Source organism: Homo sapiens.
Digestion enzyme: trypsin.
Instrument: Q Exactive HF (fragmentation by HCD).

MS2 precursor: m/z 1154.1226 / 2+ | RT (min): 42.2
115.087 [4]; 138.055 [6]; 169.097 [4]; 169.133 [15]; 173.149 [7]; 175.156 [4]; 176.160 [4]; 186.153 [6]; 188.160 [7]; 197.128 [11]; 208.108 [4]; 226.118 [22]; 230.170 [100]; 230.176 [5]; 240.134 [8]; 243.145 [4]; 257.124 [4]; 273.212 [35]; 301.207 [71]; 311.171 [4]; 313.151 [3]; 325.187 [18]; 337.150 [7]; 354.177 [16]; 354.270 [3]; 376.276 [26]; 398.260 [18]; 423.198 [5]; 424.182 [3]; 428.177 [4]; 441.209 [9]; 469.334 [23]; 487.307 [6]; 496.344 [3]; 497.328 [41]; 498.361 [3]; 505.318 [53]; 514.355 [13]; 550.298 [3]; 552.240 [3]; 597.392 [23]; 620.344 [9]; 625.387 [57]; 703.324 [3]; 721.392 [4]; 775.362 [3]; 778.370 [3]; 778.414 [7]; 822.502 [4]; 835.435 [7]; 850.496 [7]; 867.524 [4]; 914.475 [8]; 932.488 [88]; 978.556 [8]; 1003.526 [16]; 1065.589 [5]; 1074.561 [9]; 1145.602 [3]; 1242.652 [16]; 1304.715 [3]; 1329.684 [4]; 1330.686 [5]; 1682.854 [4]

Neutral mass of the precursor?
Subtract 1.00728 from the m/z and multiply the result by 2: 2306.231 Da.

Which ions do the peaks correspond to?
376.276 -> y1 +K[+229.1629] | 505.318 -> y2 +E | 620.344 -> y3 +D | 721.392 -> y4 +T | 778.414 -> y5 +G | 835.435 -> y6 +G | 932.488 -> y7 +P | 1003.526 -> y8 +A | 1074.561 -> y9 +A | 1145.602 -> y10 +A | 1242.652 -> y11 +P | 1329.684 -> y12 +S | 1682.854 -> y15 +PQQ | 301.207 -> b1 +[+229.1629]-A | 398.260 -> b2 +P | 497.328 -> b3 +V | 625.387 -> b4 +Q | 850.496 -> b6 +PQ | 978.556 -> b7 +Q | 1065.589 -> b8 +S | 1304.715 -> b11 +PAA | 487.307 -> y2-H2O | 914.475 -> y7-H2O | 273.212 -> a1 | 469.334 -> a3 | 597.392 -> a4 | 822.502 -> a6 | 169.097 -> internal PA | 169.133 -> internal PV-CO | 197.128 -> internal PV | 226.118 -> internal QP | 240.134 -> internal PAA | 257.124 -> internal QQ | 311.171 -> internal PAAA | 313.151 -> internal QSP | 325.187 -> internal PVQ | 354.177 -> internal QPQ | 428.177 -> internal PGGTD | 441.209 -> internal PQQS | 550.298 -> internal PVQPQ | 230.170 -> intact tag | 1330.686 -> y12 13C

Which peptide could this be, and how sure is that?
[+229.1629]-APVQPQQSPAAAPGGTDEK[+229.1629] (99%)

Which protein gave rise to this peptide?
26S proteasome non-ATPase regulatory subunit 2 (PSMD2, Q13200), residues 9 to 27.